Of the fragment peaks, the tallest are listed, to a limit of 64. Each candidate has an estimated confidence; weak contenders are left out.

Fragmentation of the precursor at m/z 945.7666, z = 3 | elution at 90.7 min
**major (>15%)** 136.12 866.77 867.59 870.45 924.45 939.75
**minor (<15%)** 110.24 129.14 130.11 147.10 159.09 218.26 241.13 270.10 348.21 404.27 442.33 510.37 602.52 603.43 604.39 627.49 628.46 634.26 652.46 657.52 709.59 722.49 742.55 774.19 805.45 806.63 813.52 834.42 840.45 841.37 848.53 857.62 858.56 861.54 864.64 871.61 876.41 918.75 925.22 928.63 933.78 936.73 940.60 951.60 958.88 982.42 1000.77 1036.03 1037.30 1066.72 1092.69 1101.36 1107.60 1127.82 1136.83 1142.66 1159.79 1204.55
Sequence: HCMM[+15.9949]N[+0.9840]GLDSIGLTLQHDDAIAAYEAK selected as M+1
P(correct): 0.55
Measured neutral mass: 2834.278 Da (M+1 peak)
Interpreted peaks: y1-H2O = 129.14 | imm(Y) = 136.12 | y1 = 147.10 | y2 = 218.26 | b2 = 241.13 | y4 = 510.37 | y11++ = 602.52 | y6 = 652.46 | y16++ = 858.56 | precursor-H2O+++ = 939.75 | y9 = 951.60 | y21++ or b10-H2O = 1101.36

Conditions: For digestion, trypsin was used. Fragmentation: HCD; instrument: Orbitrap Fusion. Fragment m/z values are accurate only to about 0.5.